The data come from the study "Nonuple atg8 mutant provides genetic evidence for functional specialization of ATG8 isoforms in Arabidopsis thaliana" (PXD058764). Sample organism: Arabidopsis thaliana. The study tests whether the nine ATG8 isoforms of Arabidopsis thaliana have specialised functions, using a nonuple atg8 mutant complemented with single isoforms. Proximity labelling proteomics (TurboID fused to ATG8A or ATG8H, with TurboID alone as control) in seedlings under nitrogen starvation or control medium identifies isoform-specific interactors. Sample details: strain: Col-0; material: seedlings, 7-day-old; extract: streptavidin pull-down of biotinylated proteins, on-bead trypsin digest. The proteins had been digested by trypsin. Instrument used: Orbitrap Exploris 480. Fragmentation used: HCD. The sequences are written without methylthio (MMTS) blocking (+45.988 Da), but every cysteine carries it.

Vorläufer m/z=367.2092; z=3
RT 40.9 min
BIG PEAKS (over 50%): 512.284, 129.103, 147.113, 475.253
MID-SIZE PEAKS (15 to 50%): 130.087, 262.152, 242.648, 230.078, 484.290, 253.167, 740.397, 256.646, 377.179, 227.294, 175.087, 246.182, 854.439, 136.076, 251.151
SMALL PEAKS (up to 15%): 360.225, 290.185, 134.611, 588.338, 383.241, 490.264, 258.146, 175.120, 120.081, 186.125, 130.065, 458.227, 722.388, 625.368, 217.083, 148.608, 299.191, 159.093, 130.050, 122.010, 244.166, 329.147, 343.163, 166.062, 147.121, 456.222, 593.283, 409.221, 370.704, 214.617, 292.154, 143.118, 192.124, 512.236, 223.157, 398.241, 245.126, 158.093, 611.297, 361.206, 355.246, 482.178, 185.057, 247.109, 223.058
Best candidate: (+26)-LRSEIDNVK
Confidence: 0.70
Competing matches: none found
Peaks accounted for:
- 147.113: y1
- 246.182: y2
- 360.225: y3
- 475.253: y4
- 588.338: y5
- 148.608: b2++
- 383.241: b3
- 192.124: b3++
- 512.284: b4
- 256.646: b4++
- 625.368: b5
- 740.397: b6
- 370.704: b6++
- 854.439: b7
- 129.103: y1-H2O
- 130.087: y1-NH3
- 458.227: y4-NH3
- 722.388: b6-H2O
- 355.246: a3
- 484.290: a4
- 361.206: parent-H2O+++
- 217.083: internal-SE
- 230.078: internal-DN
- 329.147: internal-DNV
- 343.163: internal-IDN